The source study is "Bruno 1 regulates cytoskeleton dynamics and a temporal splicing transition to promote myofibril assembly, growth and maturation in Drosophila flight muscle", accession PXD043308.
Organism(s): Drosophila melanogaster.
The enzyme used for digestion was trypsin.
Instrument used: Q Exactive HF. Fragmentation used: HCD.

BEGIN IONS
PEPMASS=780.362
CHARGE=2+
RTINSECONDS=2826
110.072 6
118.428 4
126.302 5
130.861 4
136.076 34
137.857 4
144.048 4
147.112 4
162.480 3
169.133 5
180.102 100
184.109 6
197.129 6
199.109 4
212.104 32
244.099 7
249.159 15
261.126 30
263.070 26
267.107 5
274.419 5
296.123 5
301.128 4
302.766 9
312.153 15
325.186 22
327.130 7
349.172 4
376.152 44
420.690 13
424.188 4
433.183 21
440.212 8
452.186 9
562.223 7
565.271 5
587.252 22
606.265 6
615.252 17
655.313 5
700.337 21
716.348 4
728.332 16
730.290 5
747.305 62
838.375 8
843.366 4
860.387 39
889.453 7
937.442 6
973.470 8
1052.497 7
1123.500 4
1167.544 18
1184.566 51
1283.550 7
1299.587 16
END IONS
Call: IM[+15.9949]DPNIIGQEHYN
Probability correct: 0.99
Modifications: oxidation on M2; Formula: C67H102N18O23S; Calculated mass: 1558.7086 Da; Bonds covered: 8 of 12; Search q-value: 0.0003
Ion assignments:
mz,ion
110.072,Imm-H
136.076,Imm-Y
184.109,int. PN-CO
197.129,b2-CH4SO
212.104,int. PN
261.126,b2
263.070,int. M[+15.9949]D
267.107,int. EH
296.123,y2
301.128,int. HY
312.153,b3-CH4SO
325.186,int. PNI
327.130,int. DPN
376.152,b3
433.183,y3
440.212,int. DPNI
452.186,int. GQEH
562.223,y4
587.252,b5
700.337,b6
747.305,y6
843.366,y7-NH3
860.387,y7
973.470,y8
1167.544,y10-NH3
1184.566,y10
1299.587,y11